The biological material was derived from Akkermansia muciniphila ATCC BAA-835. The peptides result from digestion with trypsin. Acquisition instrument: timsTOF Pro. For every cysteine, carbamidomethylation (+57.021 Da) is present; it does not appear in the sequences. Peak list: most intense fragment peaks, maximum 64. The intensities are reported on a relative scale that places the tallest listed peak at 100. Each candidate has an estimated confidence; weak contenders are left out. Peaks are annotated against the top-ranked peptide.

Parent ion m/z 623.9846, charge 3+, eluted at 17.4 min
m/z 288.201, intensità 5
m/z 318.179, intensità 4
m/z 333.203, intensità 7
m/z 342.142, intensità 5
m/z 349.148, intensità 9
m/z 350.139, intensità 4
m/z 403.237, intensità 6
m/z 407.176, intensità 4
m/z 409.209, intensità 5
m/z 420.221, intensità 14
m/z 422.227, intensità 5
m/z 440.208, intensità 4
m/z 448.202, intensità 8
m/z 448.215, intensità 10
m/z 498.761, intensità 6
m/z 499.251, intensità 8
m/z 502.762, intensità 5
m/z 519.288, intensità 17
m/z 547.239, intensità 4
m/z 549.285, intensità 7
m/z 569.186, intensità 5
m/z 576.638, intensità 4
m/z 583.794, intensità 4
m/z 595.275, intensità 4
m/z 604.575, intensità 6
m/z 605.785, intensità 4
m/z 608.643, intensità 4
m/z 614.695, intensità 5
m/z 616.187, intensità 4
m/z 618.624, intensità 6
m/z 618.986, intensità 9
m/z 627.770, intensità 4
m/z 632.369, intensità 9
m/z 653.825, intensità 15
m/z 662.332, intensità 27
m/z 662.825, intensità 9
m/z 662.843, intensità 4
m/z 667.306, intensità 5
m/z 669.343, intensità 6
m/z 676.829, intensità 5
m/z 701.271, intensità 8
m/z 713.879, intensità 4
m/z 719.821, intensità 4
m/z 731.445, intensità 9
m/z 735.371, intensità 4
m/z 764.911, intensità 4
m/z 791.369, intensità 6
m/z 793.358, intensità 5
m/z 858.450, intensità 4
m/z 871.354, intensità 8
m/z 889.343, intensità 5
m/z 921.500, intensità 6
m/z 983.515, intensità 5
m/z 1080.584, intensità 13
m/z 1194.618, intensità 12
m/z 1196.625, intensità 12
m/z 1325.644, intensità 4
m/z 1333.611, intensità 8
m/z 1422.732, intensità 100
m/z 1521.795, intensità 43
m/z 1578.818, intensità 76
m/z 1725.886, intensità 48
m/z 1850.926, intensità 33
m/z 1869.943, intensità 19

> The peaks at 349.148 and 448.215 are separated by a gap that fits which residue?
The step is 99.067; valine (V) has residue mass 99.068 and matches it.

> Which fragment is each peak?
y2 = 288.20 | y5 = 519.29 | y6 = 632.37 | y7 = 731.45 | y9 = 983.52 | y10 = 1080.58 | y11 = 1194.62 | y12++ = 662.33 | y13 = 1422.73 | y14 = 1521.80 | y15 = 1578.82 | y16 = 1725.89 | b4 = 349.15 | b5 = 448.22 | y12-NH3++ = 653.83 | a5 = 420.22 | p = 1869.94

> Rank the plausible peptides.
SGFGVVENPDHVIGSSLR
Reliability: 99%
Not ruled out: none close